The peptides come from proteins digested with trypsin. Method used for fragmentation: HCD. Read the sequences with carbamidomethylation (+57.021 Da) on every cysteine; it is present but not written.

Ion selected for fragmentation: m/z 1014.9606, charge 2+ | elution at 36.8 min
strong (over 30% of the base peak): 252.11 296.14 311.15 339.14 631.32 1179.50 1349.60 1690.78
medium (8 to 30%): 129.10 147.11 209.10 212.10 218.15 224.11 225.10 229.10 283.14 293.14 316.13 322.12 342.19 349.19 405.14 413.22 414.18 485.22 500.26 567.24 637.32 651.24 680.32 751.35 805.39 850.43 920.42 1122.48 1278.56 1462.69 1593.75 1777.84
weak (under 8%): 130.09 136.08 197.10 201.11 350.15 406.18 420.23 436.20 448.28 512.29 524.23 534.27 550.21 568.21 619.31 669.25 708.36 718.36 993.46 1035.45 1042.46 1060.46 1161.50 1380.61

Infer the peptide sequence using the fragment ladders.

The precursor has m/z 1014.9606 and charge 2+, which gives a neutral mass of 2027.907 Da.

y ions: C-terminus first, starting mass water plus a proton (19.018):
y1 147.11: +128.09 = K
y2 218.15: +71.04 = A
y3 349.19: +131.04 = M
y4 420.23: +71.04 = A
y5 534.27: +114.04 = N
y6 631.32: +97.05 = P
y7 718.36: +87.04 = S
y8 805.39: +87.03 = S
y9 920.42: +115.03 = D
y10 1035.45: +115.03 = D
y11 1122.48: +87.03 = S
y12 1179.50: +57.02 = G
y13 1278.56: +99.06 = V
y14 1349.60: +71.04 = A
y15 1462.69: +113.09 = L/I
y16 1593.75: +131.06 = M
What is left from the last y ion to MH+: 435.16 = a stretch that the mass alone does not identify

b series, reading in from the N-terminus, initial value a proton (1.007):
b2 252.11: +251.10 = possibly H + N
b3 339.14: +87.03 = S
b4 436.20: +97.06 = P
b5 567.24: +131.04 = M
b6 680.32: +113.08 = L/I
b7 751.35: +71.03 = A
b8 850.43: +99.08 = V

Putting the steps together: <251.10>SPMLAVGSDDSSPNAMAK. This is not a full sequence. I and L are not distinguished.

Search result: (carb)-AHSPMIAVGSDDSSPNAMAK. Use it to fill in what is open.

The gap of 251.10 is (carb)-AH, calculated 251.102.
Whole peptide: calculated 2027.904 Da, measured 2027.907.

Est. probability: 99%
Explained peaks: b2 at 252.11, b3 at 339.14, y6 at 631.32, y17 at 1690.78, y12 at 1179.50, y14 at 1349.60, a3 at 311.15, internal HS at 225.10, internal PNA at 283.14, b5 at 567.24, y8 at 805.39, y13 at 1278.56, b6 at 680.32, internal PMIA at 413.22, y3 at 349.19, y9 at 920.42, b7 at 751.35, y2 at 218.15, internal PN at 212.10, y1 at 147.11, b8 at 850.43, internal PMI at 342.19, a2 at 224.11, internal PM at 229.10, y11 at 1122.48, y15 at 1462.69, y1-H2O at 129.10, internal PNAM at 414.18, internal PNAMA at 485.22, internal SPM at 316.13, y16 at 1593.75, internal PMIAV at 512.29, y4 at 420.23, y7 at 718.36, y10 at 1035.45, y1-NH3 at 130.09, internal HS-CO at 197.10, b4 at 436.20, y5 at 534.27, internal PM-CO at 201.11, b14-H2O at 1380.61, y12-H2O at 1161.50